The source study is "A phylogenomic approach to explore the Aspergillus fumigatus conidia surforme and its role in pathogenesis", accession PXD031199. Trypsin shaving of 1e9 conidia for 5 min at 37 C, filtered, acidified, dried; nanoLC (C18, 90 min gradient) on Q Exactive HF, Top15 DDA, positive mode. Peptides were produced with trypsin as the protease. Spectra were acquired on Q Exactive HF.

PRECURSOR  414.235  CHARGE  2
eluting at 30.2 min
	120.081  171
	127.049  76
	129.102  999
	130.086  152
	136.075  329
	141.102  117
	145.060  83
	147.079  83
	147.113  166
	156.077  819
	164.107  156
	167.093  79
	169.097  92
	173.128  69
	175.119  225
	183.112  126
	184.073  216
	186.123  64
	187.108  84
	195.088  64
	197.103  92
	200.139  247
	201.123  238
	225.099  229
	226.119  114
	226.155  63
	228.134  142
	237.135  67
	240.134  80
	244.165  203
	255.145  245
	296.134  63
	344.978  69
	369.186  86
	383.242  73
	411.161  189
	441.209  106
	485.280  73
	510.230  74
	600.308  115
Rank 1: KAESPAPK - 0.85 / something else - 0.15
Mods: none | Matched intensity: 29% | Bonds covered: 3 of 7 | Order taken from the database: K1-A2, E3-A6
Peak assignments:
129.102: y1-H2O
200.139: b2
244.165: y2
147.113: y1
130.086: y1-NH3
183.112: b2-NH3
226.155: y2-H2O